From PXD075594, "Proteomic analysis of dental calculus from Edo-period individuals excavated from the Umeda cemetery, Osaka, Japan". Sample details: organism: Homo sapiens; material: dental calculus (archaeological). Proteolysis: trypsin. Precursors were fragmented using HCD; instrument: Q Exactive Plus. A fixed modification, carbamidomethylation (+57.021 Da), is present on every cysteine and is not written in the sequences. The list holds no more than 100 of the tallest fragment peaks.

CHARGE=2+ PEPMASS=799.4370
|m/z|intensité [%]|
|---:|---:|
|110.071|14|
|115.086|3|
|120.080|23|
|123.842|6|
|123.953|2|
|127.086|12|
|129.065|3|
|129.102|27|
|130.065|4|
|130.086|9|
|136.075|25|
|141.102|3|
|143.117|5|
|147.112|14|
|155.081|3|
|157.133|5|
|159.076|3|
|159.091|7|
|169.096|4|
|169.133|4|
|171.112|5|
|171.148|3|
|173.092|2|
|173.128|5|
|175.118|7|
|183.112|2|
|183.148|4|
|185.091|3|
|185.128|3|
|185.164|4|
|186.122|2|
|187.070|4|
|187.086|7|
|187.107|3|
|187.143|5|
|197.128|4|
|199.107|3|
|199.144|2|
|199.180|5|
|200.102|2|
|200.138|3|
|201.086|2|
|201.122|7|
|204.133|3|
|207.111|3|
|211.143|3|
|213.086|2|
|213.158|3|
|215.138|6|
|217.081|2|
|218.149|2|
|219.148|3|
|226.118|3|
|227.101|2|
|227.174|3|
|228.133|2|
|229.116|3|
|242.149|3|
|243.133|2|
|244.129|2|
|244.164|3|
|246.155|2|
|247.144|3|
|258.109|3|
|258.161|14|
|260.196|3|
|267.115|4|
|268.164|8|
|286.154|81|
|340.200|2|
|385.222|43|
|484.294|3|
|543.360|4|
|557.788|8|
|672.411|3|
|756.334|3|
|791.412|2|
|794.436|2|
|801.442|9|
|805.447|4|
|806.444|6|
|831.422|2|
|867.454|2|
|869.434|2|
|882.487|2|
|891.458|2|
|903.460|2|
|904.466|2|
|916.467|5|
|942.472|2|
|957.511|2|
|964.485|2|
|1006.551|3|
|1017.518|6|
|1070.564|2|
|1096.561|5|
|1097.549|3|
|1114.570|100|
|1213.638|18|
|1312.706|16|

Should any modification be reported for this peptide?
Yes, list deamidation on N7.

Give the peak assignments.
175.118 y1 | 246.155 y2 | 543.360 y5 | 801.442 y7 | 916.467 y8 | 1017.518 y9 | 1114.570 y10 | 557.788 y10^2 | 1213.638 y11 | 1312.706 y12 | 286.154 b2 | 385.222 b3 | 484.294 b4 | 1096.561 y10-H2O | 1097.549 y10-NH3 | 258.161 a2 | 157.133 internal-LA-CO | 169.133 internal-VP-CO | 171.112 internal-PT-CO | 171.148 internal-VV-CO | 185.128 internal-LA | 197.128 internal-VP | 199.107 internal-PT | 199.144 internal-VV | 215.138 internal-EL-CO | 217.081 internal-TN[+0.9840] | 243.133 internal-EL | 159.091 Imm-W

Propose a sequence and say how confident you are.
VWVVPTN[+0.9840]EELAIAR [99%]

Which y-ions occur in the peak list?
y1, y2, y5, y7, y8, y9, y10, y11 and y12.